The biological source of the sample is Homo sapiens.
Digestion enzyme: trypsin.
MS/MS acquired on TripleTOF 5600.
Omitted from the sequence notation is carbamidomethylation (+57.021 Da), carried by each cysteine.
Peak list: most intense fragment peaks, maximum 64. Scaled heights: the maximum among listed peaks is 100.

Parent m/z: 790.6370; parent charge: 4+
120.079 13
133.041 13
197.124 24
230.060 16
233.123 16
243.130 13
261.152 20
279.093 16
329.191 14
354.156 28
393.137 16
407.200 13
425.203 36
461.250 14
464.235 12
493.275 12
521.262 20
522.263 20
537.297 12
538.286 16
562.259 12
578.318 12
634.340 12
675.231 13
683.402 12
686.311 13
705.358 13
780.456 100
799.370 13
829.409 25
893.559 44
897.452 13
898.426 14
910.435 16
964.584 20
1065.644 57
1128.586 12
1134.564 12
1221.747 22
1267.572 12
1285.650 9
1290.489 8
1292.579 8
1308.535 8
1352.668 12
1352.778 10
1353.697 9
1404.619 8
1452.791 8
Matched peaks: y(5) = 683.402 | y(6) = 780.456 | y(7) = 893.559 | y(8) = 964.584 | y(9) = 1065.644 | y(11) = 1221.747 | b(4)-17 = 425.203 | b(5)-18 = 537.297 | b(5)-17 = 538.286 | immonium F = 120.079
Candidate: QIEALECAYDNLCQTEGVTALPYFLIK, probability 0.60
Neutral mass: 3158.519 Da